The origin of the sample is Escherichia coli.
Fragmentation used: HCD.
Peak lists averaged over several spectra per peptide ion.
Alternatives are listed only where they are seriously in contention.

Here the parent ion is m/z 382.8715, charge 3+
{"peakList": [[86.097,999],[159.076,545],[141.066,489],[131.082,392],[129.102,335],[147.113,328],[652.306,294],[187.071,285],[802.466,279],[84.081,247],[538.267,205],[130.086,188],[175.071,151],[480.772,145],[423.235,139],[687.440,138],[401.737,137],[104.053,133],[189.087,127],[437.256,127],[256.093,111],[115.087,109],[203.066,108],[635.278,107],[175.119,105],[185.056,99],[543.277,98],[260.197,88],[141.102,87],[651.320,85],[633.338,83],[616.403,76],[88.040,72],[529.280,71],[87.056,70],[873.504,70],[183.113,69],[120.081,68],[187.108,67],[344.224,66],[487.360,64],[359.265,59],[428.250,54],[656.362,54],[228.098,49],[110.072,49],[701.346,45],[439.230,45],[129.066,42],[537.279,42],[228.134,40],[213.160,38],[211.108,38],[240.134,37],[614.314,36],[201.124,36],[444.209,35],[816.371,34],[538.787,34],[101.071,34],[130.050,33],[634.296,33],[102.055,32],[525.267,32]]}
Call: ADSADAEKVIK
Confidence: 0.99
Other candidates: n/a
Modifications: none
Molecular formula: C48H83N13O19
Calculated mass: 1145.5928 Da
Backbone bonds with an ion: 9 of 10
Organism: Escherichia coli
Residues whose order the peaks leave open: A1-D2
What each peak is: {"y1": 147.113, "y2": 260.197, "y3": 359.265, "y4": 487.360, "y5": 616.403, "y6": 687.440, "y6++": 344.224, "y7": 802.466, "y7++": 401.737, "y8": 873.504, "y8++": 437.256, "y9++": 480.772, "b2": 187.071, "b9++": 444.209, "y1-H2O": 129.102, "y1-NH3": 130.086, "y8-H2O++": 428.250, "y10-H2O++": 529.280, "b3-H2O": 256.093, "a2": 159.076, "internal DS-CO": 175.071, "internal DS-H2O": 185.056, "internal DS": 203.066, "internal VI": 213.160, "immonium K-NH3": 84.081, "immonium L/I": 86.097, "immonium D": 88.040, "immonium E": 102.055}